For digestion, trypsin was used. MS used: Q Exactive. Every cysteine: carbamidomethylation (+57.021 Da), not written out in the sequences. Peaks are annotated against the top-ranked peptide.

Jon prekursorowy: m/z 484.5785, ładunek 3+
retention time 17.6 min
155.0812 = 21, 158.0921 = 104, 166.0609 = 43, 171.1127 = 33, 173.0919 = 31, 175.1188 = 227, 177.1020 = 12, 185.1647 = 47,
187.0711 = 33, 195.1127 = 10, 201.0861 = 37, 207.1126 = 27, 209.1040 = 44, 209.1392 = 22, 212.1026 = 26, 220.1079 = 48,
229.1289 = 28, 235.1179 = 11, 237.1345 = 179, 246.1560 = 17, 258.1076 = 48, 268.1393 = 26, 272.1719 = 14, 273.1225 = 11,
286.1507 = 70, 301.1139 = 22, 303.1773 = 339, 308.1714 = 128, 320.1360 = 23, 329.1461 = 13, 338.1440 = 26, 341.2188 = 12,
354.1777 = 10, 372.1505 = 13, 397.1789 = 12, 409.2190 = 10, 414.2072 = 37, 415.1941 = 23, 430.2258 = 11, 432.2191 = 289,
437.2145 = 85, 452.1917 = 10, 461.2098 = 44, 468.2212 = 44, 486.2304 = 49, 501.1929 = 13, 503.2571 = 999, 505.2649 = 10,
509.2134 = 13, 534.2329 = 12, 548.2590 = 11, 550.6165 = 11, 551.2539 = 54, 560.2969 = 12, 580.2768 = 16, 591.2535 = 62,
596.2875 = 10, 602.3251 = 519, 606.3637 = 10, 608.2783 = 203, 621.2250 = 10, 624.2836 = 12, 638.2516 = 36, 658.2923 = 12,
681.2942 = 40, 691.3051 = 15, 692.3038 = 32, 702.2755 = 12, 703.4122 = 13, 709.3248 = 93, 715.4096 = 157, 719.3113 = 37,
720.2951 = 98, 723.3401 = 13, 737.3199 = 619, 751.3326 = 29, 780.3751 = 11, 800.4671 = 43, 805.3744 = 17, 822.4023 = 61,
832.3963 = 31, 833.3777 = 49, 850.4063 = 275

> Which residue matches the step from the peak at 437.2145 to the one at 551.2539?
The two peaks differ by 114.0394; this matches asparagine (N), residue mass 114.0429.

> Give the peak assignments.
y1-NH3	158.0921
int(VA)	171.1127
int(AE-CO)	173.0919
y1	175.1188
int(GE)	187.0711
int(AE)	201.0861
int(HA)	209.1040
a2	209.1392
y2-NH3	229.1289
b2	237.1345
y2	246.1560
int(AEG)	258.1076
y3-NH3	286.1507
int(ENG)	301.1139
y3	303.1773
b3	308.1714
int(HAE-H2O)	320.1360
int(AEGA)	329.1461
int(HAE)	338.1440
int(AENG)	372.1505
a4	409.2190
y4-H2O	414.2072
y4-NH3	415.1941
y4	432.2191
b4	437.2145
int(HAEN)	452.1917
y5-NH3	486.2304
y5	503.2571
b5-NH3	534.2329
b5	551.2539
b6-NH3	591.2535
y6	602.3251
b6	608.2783
a7	709.3248
y7	715.4096
b7-H2O	719.3113
b7-NH3	720.2951
b7	737.3199
b8-H2O	832.3963
b8-NH3	833.3777
b8	850.4063

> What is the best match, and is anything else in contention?
VHAENGELVAEGAR
Match confidence: 0.99

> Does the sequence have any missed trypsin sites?
No.